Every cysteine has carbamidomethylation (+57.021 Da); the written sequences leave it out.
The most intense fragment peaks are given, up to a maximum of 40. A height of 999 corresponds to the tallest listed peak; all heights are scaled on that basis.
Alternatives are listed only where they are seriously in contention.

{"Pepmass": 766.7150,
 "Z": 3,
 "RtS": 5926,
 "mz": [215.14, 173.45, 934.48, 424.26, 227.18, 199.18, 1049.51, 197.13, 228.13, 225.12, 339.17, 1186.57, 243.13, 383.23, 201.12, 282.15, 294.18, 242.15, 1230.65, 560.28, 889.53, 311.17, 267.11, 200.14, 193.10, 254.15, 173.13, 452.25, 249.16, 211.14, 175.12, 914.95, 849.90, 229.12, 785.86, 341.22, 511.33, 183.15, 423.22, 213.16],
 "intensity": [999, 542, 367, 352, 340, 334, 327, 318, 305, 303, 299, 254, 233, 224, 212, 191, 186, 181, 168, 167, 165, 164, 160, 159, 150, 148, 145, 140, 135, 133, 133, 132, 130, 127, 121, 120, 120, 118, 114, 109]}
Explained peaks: 294.18 = y2; 423.22 = y3; 560.28 = y4; 934.48 = y8; 1049.51 = y9; 1186.57 = y10; 914.95 = y15²⁺; 243.13 = b2; 785.86 = y13-NH3²⁺; 849.90 = y14-NH3²⁺; 225.12 = b2-H2O; 282.15 = b3-H2O; 339.17 = b4-H2O; 452.25 = b5-H2O; 215.14 = a2; 199.18 = IL-CO internal; 227.18 = IL internal; 228.13 = LGG internal; 242.15 = LQ internal; 267.11 = HE internal; 341.22 = LGGI internal
Match: ELGGILQQCIHN[Deamidated]GFGLHEFK (confidence 0.90)
Modified residues: deamidation on N12 | Bonds covered: 8 of 19 | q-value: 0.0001 | Protein match: Pyridine nucleotide-disulfide oxidoreductase (HMPREF0397_0780, D5RC45) | Location: 39-58

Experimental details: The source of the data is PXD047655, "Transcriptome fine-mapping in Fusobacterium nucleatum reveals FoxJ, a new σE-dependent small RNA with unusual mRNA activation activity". organism=Fusobacterium nucleatum subsp. nucleatum ATCC 23726. Sample details: strain: ATCC 23726; material: cells; genome: NZ_CP028109.1. Protease for the digest: trypsin. Instrument = Orbitrap Fusion; fragmentation = HCD.